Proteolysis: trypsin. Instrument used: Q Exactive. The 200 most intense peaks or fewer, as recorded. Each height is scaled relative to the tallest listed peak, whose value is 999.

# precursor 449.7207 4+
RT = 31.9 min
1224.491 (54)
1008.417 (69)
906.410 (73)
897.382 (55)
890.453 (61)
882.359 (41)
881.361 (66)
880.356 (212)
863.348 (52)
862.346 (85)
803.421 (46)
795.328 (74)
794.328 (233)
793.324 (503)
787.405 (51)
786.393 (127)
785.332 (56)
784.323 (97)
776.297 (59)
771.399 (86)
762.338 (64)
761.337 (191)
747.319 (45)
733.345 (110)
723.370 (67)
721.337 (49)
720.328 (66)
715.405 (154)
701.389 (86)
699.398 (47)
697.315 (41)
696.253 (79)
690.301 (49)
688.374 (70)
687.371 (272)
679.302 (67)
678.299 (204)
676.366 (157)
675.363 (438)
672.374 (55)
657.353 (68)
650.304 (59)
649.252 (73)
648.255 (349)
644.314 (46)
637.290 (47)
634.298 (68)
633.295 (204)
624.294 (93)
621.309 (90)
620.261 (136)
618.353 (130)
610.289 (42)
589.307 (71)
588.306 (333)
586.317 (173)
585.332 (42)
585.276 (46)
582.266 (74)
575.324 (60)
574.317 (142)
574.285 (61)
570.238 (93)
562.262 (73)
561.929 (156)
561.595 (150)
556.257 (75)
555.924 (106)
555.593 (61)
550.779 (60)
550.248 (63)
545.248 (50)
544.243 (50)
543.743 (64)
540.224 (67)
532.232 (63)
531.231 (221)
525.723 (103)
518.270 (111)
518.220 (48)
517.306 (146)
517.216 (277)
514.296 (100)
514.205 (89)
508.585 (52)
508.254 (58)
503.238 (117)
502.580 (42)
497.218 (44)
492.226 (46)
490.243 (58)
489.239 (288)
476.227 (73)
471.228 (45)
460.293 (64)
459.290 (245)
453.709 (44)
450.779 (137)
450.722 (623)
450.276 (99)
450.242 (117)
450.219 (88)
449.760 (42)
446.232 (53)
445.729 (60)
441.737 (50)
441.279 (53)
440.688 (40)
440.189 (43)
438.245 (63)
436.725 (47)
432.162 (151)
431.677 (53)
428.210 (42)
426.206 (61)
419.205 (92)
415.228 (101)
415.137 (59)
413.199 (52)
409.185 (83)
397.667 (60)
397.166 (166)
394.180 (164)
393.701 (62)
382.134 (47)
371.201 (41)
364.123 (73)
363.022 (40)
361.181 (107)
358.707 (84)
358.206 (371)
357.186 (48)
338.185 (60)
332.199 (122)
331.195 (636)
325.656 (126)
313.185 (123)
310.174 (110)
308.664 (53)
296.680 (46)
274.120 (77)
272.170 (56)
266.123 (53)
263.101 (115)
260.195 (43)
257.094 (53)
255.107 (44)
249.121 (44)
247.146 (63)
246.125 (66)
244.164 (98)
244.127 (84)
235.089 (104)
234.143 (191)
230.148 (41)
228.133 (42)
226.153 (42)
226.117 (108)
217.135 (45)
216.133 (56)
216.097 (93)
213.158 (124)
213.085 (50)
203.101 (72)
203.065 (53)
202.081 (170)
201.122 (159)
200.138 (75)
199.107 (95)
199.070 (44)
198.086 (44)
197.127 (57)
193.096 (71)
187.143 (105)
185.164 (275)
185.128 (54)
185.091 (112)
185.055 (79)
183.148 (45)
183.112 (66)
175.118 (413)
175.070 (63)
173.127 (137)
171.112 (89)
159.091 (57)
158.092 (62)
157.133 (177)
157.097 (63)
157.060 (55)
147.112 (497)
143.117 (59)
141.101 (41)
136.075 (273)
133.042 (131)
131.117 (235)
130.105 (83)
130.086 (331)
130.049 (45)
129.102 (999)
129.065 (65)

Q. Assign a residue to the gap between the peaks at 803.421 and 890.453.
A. Gap: 87.032 | Match: serine (S) | Residue mass: 87.032

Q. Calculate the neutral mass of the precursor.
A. 1794.854 Da, from (m/z − 1.00728) × 4.

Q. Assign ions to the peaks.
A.
ion	m/z
y(1) +K	147.11
y(2) +S	234.14
y(3) +P	331.20
y(4) +K	459.29
y(4) 2+	230.15
y(5) +D	574.32
y(6) +T	675.36
y(6) 2+	338.19
y(7) +Q	803.42
y(8) +S	890.45
y(8) 2+	445.73
y(9) 2+ +D	503.24
y(13) 3+	508.25
y(14) 3+ +C[Carbamidomethyl]	561.60
b(2) +LC[Carbamidomethyl]	274.12
b(4) +DR	545.25
b(5) +V	644.31
b(7) +FD	906.41
b(7) 2+	453.71
y(1)-H2O	129.10
y(1)-NH3	130.09
y(2)-H2O	216.13
y(3)-H2O	313.19
y(3)-H2O 2+	157.10
y(4)-H2O	441.28
y(6)-H2O	657.35
y(7)-NH3	786.39
y(7)-NH3 2+	393.70
y(8)-H2O 2+	436.73
a(2)	246.13
internal-DRV	371.20
internal-DKPS	428.21
internal-C[Carbamidomethyl]DR	432.16
internal-DRVF	518.27
internal-C[Carbamidomethyl]DRV	531.23
imm(C(cam))	133.04
y(1)-H2O M+1	130.11
y(3) M+1	332.20
y(8) 2+ M+1	446.23
y(4) M+1	460.29
y(13) 3+ M+1	508.59
internal-C[Carbamidomethyl]DRV M+1	532.23
y(14) 3+ M+1	561.93
y(14) 3+ M+2	562.26
y(5) M+1	575.32
y(6) M+1	676.37

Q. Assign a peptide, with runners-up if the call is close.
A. LC[Carbamidomethyl]DRVFDSQTDKPSK
Confidence in the match: 0.99

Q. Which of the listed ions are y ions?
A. y1, y2, y3, y4, y5, y6, y7, y8, y9, y13 and y14.

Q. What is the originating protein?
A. Actin-related protein 2/3 complex subunit 3 (ARPC3, A0A671XAU3), residues 144 to 158.

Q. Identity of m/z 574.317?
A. It is y(5) at m/z 574.317: the last 5 residues (DKPSK), charge 1+.

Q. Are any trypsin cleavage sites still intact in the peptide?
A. Missed sites: 1, after R4.